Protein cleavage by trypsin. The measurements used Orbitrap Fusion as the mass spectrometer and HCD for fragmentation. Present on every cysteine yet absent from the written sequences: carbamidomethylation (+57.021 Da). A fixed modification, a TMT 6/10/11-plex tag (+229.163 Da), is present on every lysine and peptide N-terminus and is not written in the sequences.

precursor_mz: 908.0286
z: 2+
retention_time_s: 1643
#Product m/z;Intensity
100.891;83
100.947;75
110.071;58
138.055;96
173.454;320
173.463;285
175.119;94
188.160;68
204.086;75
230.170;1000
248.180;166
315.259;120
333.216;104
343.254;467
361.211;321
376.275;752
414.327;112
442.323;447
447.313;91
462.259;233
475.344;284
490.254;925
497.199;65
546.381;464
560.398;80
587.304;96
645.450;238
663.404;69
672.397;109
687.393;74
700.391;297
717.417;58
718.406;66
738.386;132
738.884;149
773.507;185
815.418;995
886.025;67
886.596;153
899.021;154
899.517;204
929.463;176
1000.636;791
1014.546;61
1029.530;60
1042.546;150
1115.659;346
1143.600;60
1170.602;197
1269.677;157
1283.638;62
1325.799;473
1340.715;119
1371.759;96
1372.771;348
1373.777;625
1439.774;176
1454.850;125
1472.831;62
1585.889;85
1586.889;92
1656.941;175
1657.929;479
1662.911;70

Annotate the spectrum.
376.28: y1+
475.34: y2+
546.38: y3+
645.45: y4+
773.51: y5+
886.60: y6+
1000.64: y7+
1115.66: y8+
1325.80: y10+
663.40: y10++
1454.85: y11+
361.21: b1+
490.25: b2+
587.30: b3+
700.39: b4+
815.42: b5+
929.46: b6+
1042.55: b7+
1170.60: b8+
1269.68: b9+
1340.72: b10+
1439.77: b11+
333.22: a1+
462.26: a2+
672.40: a4+
1014.55: a7+
899.02: precursor-H2O++
899.52: precursor-NH3++
230.17: intact tag

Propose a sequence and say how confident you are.
MEPLN[+0.9840]NLQVAVK
Probability correct: 99%